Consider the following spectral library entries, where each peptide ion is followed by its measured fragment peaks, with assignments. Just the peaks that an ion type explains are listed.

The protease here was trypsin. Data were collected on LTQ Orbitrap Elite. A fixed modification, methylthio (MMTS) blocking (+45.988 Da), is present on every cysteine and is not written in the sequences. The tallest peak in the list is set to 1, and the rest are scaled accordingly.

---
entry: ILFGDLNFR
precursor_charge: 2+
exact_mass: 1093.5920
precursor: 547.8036
x: [120.080,175.119,199.180,205.098,227.175,233.164,261.158,320.124,419.203,434.720,436.231,664.342,721.363,851.409,868.431,981.517]
RelativeIntensity: [0.07,0.01,0.36,0.01,0.18,0.04,0.01,0.02,0.01,0.04,0.03,0.06,0.37,0.02,1.00,0.17]
assignment: ["immonium F","y1","a2","FG internal","b2","LF-CO internal","LF internal","FGD internal","y3-NH3","y7 2+","y3","y5","y6","y7-NH3","y7","y8"]
Estimated confidence: near certain

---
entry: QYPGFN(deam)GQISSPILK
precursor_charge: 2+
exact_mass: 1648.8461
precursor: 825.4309
x: [120.080,136.075,147.112,155.081,242.150,260.196,292.129,417.175,429.174,470.333,557.365,644.394,670.866,679.869,757.485,761.404,816.426,885.554,942.564,1057.591,1204.662,1261.681,1340.738,1358.733]
RelativeIntensity: [0.03,0.04,0.04,0.05,0.02,0.05,0.10,0.08,0.02,0.08,0.03,0.10,0.07,1.00,0.05,0.06,0.22,0.02,0.15,0.22,0.05,0.08,0.02,0.45]
assignment: ["immonium F","immonium Y","y1","PG internal","QI internal","y2","b2","PGFN(deam) internal","b4-NH3","y4","y5","y6","y13-H2O 2+","y13 2+","y7","y14 2+","parent-H2O 2+","y8","y9","y10","y11","y12","y13-H2O","y13"]
Estimated confidence: near certain

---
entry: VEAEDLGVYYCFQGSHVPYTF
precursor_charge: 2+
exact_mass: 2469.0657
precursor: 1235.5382
x: [136.076,229.118,233.128,245.076,261.123,267.134,282.119,300.154,312.119,316.113,330.129,362.170,385.207,401.201,415.181,429.197,445.155,509.244,527.251,544.224,626.314,629.315,639.300,657.311,686.338,696.323,714.333,763.383,785.402,795.399,813.395,907.432,976.465,1035.494,1182.555,1331.555,1494.617,1657.674,1756.744,1813.768]
RelativeIntensity: [0.08,0.70,0.16,0.09,0.24,0.13,0.09,0.38,0.09,0.37,0.10,0.14,0.16,0.15,0.09,0.31,0.25,0.18,0.55,0.44,0.10,0.15,0.08,0.20,0.09,0.14,0.57,0.11,0.10,0.09,0.31,0.24,0.11,0.12,0.13,0.37,0.65,1.00,0.13,0.37]
assignment: ["immonium Y","b2","PY-CO internal","ED internal","PY internal","y2","GSH internal","b3","EAE-H2O internal","AED internal","EAE internal","PYT internal","DLGV internal","a4","EDLG internal","b4","EAED internal","y4-H2O","y4","b5","y5","a6","b6-H2O","b6","a7","b7-H2O","b7","y6","a8","b8-H2O","b8","y8","b9","y9","y10","y11","y12","y13","y14","y15"]
Estimated confidence: near certain